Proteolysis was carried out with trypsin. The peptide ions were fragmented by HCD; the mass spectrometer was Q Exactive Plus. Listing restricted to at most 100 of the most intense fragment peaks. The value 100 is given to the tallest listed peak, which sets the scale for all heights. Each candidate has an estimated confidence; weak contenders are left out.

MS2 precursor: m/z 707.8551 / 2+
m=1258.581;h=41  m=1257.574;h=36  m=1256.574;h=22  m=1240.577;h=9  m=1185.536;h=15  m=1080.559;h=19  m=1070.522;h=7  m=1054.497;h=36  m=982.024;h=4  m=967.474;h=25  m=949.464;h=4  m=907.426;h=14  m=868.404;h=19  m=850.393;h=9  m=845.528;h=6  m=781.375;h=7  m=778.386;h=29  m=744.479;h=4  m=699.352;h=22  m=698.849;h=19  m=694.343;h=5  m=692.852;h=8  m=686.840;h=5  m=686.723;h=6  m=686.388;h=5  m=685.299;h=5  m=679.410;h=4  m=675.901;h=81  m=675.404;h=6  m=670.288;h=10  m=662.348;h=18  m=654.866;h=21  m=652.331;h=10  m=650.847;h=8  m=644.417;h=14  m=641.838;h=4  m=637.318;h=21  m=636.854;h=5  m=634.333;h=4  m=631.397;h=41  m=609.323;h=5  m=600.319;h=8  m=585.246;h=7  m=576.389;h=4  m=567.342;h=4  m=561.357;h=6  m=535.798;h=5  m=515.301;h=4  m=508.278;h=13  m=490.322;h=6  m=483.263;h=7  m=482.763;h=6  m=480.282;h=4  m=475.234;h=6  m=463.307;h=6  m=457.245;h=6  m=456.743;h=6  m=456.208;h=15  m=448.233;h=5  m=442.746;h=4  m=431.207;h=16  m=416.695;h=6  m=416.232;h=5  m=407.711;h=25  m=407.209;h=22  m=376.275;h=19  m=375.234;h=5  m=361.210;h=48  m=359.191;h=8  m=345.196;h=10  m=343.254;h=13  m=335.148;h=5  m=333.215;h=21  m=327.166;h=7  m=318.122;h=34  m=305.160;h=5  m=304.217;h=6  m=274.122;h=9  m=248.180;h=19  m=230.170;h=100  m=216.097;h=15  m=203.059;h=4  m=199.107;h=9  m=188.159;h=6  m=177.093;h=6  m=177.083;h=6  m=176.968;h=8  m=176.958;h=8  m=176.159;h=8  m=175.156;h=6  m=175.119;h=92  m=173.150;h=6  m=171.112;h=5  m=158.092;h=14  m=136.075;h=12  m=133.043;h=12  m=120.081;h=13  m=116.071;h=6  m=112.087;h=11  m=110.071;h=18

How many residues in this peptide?
A total of 10 residues.

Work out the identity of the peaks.
m/z 175.119: y1
m/z 335.148: y2
m/z 448.233: y3
m/z 634.333: y5
m/z 778.386: y7
m/z 907.426: y8
m/z 1054.497: y9
m/z 361.210: b1
m/z 508.278: b2
m/z 637.318: b3
m/z 694.343: b4
m/z 781.375: b5
m/z 868.404: b6
m/z 967.474: b7
m/z 1080.559: b8
m/z 1240.577: b9
m/z 158.092: y1-NH3
m/z 318.122: y2-NH3
m/z 431.207: y3-NH3
m/z 850.393: b6-H2O
m/z 949.464: b7-H2O
m/z 333.215: a1
m/z 480.282: a2
m/z 609.323: a3
m/z 698.849: parent-H2O(2+)
m/z 112.087: imm. R-NH3
m/z 120.081: imm. F
m/z 133.043: imm. C(cam)
m/z 230.170: whole tag
m/z 699.352: parent-H2O(2+) iso1

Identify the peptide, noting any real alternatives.
[+229.1629]-MFEGSSVLC[+57.0215]R
Certainty: 99%
Other contenders: none

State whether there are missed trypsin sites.
Zero missed sites.